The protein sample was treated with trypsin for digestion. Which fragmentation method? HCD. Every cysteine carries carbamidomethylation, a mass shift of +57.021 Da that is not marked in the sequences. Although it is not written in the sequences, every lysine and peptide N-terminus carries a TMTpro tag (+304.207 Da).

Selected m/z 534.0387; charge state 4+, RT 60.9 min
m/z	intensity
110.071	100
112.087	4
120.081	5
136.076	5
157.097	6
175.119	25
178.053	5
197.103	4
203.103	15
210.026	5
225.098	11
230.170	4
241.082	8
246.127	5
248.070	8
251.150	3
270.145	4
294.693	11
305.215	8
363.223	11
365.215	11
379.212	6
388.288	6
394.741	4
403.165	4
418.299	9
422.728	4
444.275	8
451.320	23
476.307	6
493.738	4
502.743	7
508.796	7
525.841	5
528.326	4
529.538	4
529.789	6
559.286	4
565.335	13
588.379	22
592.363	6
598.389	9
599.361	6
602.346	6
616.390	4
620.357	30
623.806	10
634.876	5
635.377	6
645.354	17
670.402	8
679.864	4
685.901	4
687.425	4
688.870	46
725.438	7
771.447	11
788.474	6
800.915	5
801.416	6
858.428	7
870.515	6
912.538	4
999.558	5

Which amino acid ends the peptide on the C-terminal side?
Arginine, i.e. R.

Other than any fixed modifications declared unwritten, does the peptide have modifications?
The answer is no.

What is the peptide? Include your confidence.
{"LDSHSCLEVTAATLRR": 0.90}

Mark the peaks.
* 110.071 = imm. H
* 112.087 = imm. R-NH3
* 175.119 = y1
* 197.103 = int SH-CO
* 225.098 = int SH
* 248.070 = int SC
* 305.215 = intact tag
* 379.212 = b4++
* 394.741 = y7++
* 403.165 = int CLE
* 418.299 = b1
* 422.728 = b5++
* 444.275 = y8++
* 493.738 = b6-H2O++
* 502.743 = b6++
* 508.796 = y9++
* 528.326 = y4-NH3
* 529.538 = p-H2O++++
* 529.789 = p-NH3++++
* 559.286 = b7++
* 565.335 = y10++
* 592.363 = a3
* 599.361 = y5-NH3
* 602.346 = b3-H2O
* 616.390 = y5
* 620.357 = b3
* 623.806 = b8++
* 645.354 = y11++
* 670.402 = y6-NH3
* 679.864 = y12-H2O++
* 687.425 = y6
* 688.870 = y12++
* 771.447 = y7-NH3
* 788.474 = y7
* 800.915 = y14++
* 801.416 = y14++ isotope
* 858.428 = y15++
* 870.515 = y8-NH3
* 999.558 = y9-NH3

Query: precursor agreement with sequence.
The theoretical value, m/z 534.0406, yields a relative error of -3.5 ppm.

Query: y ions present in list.
y1, y5, y6, y7, y8, y9, y10, y11, y12, y14 and y15.

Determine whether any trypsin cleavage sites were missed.
The sequence shows 1: after R15.

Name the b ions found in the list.
b1, b3, b4, b5, b6, b7 and b8.